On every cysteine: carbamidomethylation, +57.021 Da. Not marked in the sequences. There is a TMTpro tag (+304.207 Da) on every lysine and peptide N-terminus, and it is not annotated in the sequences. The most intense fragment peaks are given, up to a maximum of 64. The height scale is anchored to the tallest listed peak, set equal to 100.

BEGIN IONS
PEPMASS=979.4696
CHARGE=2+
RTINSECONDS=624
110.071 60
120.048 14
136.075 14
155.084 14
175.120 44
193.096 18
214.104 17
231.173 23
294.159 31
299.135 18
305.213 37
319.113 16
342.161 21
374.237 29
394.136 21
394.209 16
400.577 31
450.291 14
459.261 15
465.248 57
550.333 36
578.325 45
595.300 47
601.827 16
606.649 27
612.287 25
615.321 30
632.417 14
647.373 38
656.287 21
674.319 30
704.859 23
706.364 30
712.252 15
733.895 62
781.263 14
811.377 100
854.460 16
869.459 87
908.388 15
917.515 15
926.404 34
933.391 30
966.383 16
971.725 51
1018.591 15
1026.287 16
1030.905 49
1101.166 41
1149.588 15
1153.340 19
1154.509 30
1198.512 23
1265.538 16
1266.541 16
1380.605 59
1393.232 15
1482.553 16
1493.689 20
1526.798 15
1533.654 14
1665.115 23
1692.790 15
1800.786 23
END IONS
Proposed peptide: CIPEIDDSEFCIR
Conf.: 0.99
Other candidates: nothing close
Mods: only the fixed ones
Elemental formula: C77[13C]7H133N19[15N]2O28S2
Calculated monoisotopic mass: 1956.9246 Da
Precursor mass error: +0.0 ppm
Intensity explained: 32%
Bond coverage: 8 of 12
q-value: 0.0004
Protein's organism: Homo sapiens
Observed mass: 1956.925 Da
Stretches of unproven order: P3-E4, S8-E9, F10-I12
Annotation: y1 at 175.120; tag ion at 305.213; b1 at 465.248; a2 at 550.333; b2 at 578.325; y4 at 595.300; y6 at 811.377; y7-H2O at 908.388; b5 at 917.515; y7 at 926.404; y9 at 1154.509; y10-H2O at 1265.538; y10-NH3 at 1266.541; y11 at 1380.605; y12 at 1493.689

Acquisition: Species of origin: Homo sapiens. The sample: run type: fraction series; material: spinal cord tissue; extract: high-pH reversed-phase peptide fraction; fraction: 54. Proteins were proteolysed with trypsin. Measured on Orbitrap Astral (HCD).